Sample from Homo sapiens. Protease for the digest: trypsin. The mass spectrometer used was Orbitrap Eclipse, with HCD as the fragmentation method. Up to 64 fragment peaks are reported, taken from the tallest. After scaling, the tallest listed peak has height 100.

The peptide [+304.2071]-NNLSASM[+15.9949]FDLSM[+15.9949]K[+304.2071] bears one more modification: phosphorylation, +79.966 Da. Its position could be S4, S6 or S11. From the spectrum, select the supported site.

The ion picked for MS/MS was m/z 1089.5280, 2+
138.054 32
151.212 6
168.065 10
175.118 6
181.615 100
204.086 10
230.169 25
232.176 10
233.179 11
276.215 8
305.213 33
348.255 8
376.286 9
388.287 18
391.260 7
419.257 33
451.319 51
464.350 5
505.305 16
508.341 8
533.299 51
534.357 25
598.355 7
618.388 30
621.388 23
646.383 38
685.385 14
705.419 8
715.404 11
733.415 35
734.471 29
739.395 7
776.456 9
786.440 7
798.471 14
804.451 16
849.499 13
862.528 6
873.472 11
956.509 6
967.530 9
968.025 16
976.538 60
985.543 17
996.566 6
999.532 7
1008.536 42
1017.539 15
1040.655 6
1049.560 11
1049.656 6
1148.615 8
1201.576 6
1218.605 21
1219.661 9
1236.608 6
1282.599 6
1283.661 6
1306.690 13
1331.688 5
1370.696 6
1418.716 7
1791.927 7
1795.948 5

Modification at S6 explains b4 at 733.415 and b5 at 804.451; modification at S4 does not. y3 at 685.385 and y4 at 798.471 will fit S6 but will not fit S11. The residue carrying it is S6: [+304.2071]-NNLSAS[+79.9663]M[+15.9949]FDLSM[+15.9949]K[+304.2071].

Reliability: almost certain
Fragment assignments: 451.32 y1 | 598.36 y2 | 685.39 y3 | 798.47 y4 | 419.26 b1 | 533.30 b2 | 646.38 b3 | 733.42 b4 | 804.45 b5 | 534.36 y2-CH4SO | 621.39 y3-CH4SO | 734.47 y4-CH4SO | 849.50 y5-CH4SO | 996.57 y6-CH4SO | 715.40 b4-H2O | 786.44 b5-H2O | 873.47 b6-H3PO4 | 1282.60 b9-H3PO4 | 391.26 a1 | 505.31 a2 | 618.39 a3 | 705.42 a4 | 776.46 a5 | 305.21 intact tag